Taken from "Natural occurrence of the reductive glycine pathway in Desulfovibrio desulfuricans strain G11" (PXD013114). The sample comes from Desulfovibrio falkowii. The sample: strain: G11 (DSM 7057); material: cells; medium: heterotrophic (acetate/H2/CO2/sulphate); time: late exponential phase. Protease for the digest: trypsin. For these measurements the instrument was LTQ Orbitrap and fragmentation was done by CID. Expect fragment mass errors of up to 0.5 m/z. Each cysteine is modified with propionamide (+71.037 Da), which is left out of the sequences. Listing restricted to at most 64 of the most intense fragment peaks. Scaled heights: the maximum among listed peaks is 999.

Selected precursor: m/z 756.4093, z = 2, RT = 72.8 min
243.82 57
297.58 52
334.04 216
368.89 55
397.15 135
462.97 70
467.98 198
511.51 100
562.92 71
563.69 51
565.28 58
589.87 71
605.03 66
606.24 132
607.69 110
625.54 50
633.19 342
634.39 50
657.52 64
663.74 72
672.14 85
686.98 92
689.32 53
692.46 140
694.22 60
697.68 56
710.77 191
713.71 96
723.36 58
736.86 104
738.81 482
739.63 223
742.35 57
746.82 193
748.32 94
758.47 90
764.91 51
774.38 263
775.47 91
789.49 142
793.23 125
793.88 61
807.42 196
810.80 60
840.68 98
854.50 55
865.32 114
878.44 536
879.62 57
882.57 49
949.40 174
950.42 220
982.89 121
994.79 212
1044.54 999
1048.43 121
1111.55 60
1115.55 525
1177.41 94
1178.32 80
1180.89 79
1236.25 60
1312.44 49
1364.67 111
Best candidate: ALIVAPEENADLTR
Est. probability: 0.99
Modifications: none
Elemental formula: C65H110N18O23
Theoretical neutral mass: 1510.7991 Da
Mass error: +3.3 ppm
Matched intensity: 23%
Bonds covered: 6 of 13
Protein match: Large ribosomal subunit protein uL4 (rplD, A0ABQ0E9F5)
Protein's organism: Desulfovibrio falkowii
Order taken from the database: A1-I3, N9-R14
Fragment matches: 1044.54 y9 | 1115.55 y10 | 397.15 b4 | 607.69 y11(2+) | 672.14 y6-NH3 | 694.22 b7 | 565.28 b6 | 689.32 y6